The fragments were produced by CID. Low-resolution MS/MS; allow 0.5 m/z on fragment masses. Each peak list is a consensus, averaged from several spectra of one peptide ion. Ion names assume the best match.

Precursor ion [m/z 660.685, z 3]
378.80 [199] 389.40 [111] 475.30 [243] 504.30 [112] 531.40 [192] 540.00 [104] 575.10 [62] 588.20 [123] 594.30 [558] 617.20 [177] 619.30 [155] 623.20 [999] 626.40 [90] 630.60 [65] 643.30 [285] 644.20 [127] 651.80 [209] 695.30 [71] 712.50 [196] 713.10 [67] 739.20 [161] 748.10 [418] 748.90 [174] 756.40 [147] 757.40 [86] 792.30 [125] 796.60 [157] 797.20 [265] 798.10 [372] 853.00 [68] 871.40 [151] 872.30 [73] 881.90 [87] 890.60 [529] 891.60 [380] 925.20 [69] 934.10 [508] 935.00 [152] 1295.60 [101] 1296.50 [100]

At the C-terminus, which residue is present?
Arginine [R].

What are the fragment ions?
378.80 -> y6^2, 389.40 -> y3, 475.30 -> y12^3, 504.30 -> y4, 531.40 -> b15^3, 575.10 -> y15^3, 594.30 -> y16^3, 619.30 -> y5, 623.20 -> y17^3, 712.50 -> y12^2, 748.10 -> y13^2, 756.40 -> y6, 757.40 -> y6 M+1, 796.60 -> b15^2, 871.40 -> y7, 872.30 -> y7 M+1, 890.60 -> y16^2, 925.20 -> y17-18^2, 934.10 -> y17^2, 1295.60 -> y11, 1296.50 -> y11 M+1

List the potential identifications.
ISGEVAKPLTLDHDDLTR
Reliability: 99%

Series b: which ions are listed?
b15.